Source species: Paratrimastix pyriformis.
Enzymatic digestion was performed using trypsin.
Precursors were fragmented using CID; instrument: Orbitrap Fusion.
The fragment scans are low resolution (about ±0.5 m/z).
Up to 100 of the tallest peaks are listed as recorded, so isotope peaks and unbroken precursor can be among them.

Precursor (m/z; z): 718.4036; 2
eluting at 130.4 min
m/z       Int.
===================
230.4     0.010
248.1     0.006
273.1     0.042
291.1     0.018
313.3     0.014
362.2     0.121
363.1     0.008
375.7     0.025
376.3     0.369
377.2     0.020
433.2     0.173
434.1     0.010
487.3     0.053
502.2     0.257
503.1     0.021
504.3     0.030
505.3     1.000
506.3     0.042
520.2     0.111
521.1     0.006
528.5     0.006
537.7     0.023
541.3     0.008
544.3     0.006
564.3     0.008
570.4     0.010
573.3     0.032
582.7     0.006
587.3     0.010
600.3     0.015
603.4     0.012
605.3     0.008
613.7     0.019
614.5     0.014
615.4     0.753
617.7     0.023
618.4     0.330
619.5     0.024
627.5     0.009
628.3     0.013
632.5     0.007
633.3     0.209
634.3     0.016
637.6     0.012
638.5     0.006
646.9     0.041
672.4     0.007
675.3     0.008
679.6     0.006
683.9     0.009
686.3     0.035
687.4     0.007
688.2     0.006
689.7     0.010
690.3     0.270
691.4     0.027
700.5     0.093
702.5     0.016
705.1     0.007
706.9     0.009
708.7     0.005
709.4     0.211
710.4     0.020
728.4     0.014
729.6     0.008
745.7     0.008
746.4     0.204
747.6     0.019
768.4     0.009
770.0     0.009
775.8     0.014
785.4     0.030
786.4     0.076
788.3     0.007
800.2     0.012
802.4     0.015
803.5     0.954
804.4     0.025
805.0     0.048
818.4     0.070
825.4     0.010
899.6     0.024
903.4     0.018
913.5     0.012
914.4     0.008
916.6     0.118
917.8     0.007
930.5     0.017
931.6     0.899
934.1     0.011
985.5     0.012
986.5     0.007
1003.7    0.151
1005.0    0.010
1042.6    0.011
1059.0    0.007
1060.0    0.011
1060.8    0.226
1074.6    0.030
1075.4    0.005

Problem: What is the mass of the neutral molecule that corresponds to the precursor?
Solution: 1434.793 Da, the result of (m/z minus 1.00728) times 2.

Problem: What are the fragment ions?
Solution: 505.3 = y2, 803.5 = y5, 931.6 = b9, 615.4 = b6-H2O, 376.3 = y1, 618.4 = y3, 690.3 = b7, 502.2 = b5-H2O, 709.4 = prec-H2O++, 633.3 = b6, 746.4 = y4, 433.2 = b4, 1003.7 = y7, 362.2 = b3, 916.6 = y6, 520.2 = b5, 786.4 = y5-NH3, 818.4 = b8, 487.3 = y2-H2O, 273.1 = b2-H2O, 506.3 = y2 isotope, 646.9 = y10++, 573.3 = y9++, 1074.6 = y8, 785.4 = y5-H2O, 691.4 = b7 isotope, 804.4 = y5 isotope, 899.6 = y6-NH3, 619.5 = y3 isotope, 537.7 = y8++, 503.1 = b5-H2O isotope, 377.2 = y1 isotope, 747.6 = y4 isotope, 634.3 = b6 isotope, 434.1 = b4 isotope, 363.1 = b3 isotope, 521.1 = b5 isotope, 1075.4 = y8 isotope

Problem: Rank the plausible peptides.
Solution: {"[+42.0106]-TFAASLGQIEK[+229.1629]": 0.99}